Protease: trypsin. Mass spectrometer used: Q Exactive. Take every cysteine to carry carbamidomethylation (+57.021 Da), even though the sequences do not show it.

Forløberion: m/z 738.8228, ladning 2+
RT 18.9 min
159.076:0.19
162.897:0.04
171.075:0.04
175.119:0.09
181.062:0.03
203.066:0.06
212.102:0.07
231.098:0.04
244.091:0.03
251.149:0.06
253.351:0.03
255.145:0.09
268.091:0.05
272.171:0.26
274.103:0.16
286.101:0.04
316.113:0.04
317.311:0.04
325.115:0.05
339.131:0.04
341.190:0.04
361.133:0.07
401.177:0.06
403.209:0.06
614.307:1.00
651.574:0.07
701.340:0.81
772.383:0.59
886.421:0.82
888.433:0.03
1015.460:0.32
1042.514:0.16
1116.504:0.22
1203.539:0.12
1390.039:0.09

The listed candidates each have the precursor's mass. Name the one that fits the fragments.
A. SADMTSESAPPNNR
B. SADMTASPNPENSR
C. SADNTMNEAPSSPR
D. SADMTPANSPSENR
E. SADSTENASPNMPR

Candidate E.

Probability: 99%
Peak annotations:
- y5, 614.307
- y8, 886.421
- y6, 701.340
- y7, 772.383
- y9, 1015.460
- y2, 272.171
- y10, 1116.504
- b2, 159.076
- b3, 274.103
- y11, 1203.539
- y2-NH3, 255.145
- y1, 175.119
- b4, 361.133
- internal PN, 212.102
- y3, 403.209
- internal DS, 203.066
- internal TE, 231.098
- internal EN, 244.091